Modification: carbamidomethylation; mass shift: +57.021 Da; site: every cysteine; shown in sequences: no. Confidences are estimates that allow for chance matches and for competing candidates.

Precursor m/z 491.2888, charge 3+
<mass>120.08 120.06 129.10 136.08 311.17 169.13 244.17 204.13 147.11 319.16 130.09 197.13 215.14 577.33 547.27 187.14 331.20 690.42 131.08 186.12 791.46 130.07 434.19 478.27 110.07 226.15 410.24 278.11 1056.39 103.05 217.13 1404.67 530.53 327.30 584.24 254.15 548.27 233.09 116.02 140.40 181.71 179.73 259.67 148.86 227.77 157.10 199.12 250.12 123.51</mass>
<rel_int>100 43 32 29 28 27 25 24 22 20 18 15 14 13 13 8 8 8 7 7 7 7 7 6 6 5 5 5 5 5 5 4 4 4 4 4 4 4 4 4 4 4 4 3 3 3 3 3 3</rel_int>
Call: ASIPVNVTLVFSPK (near certain)
Modifications: none | Calculated mass: 1470.8446 Da | Cleavages seen: 7 of 13 | Source protein: Transaldolase (tal, P56108) | Location: 144-157 | Species: Helicobacter pylori | Observed mass: 1470.845 Da | Residues the ladder does not order: A1-V7
Assignments:
mz,ion
147.11,y1
244.17,y2
331.20,y3
478.27,y4
577.33,y5
690.42,y6
791.46,y7
129.10,y1-H2O
130.09,y1-NH3
226.15,y2-H2O
157.10,y3-H2O++
254.15,b3-H2O
131.08,a2
311.17,PVN internal
410.24,PVNV internal
120.08,imm. F

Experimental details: Conditions of this sample: organism: Helicobacter pylori. Protease: trypsin.